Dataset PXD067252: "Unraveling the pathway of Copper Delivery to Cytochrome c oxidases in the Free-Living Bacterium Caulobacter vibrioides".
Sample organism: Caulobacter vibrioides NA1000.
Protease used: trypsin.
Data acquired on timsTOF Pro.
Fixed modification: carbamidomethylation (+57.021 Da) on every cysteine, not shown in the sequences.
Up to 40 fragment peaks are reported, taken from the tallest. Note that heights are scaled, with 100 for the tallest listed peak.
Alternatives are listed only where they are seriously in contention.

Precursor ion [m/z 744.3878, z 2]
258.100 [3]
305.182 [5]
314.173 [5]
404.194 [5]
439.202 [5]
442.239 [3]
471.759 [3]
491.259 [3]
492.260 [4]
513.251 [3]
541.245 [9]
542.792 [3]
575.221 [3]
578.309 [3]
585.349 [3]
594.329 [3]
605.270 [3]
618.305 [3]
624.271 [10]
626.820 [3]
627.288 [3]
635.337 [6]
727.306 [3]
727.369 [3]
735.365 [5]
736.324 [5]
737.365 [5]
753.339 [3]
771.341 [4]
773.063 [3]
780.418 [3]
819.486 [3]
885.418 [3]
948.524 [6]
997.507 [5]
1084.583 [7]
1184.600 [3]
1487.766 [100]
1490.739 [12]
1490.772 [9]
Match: FANAHETLIWASK
ID confidence: secure
Alternative assignments: none
Modifications: none | Chemical formula: C69H102N18O19 | Theoretical neutral mass: 1486.7569 Da | Bond coverage: 7 of 12 | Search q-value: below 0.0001 | Source protein: DNA methyltransferase CcrM (ccrMIM, B8GZ33) | Position in protein: 130-142 | Measured neutral mass: 1486.761 Da | Order not shown by the fragments: F1-A2, E6-T7, A11-K13
Fragment ions:
  305.18 y3
  404.19 b4
  491.26 y4
  541.25 b5
  542.79 y9++
  578.31 y10++
  626.82 y11-NH3++
  635.34 y11++
  753.34 b7-H2O
  771.34 b7
  997.51 b9
  1084.58 y9
  1487.77 parent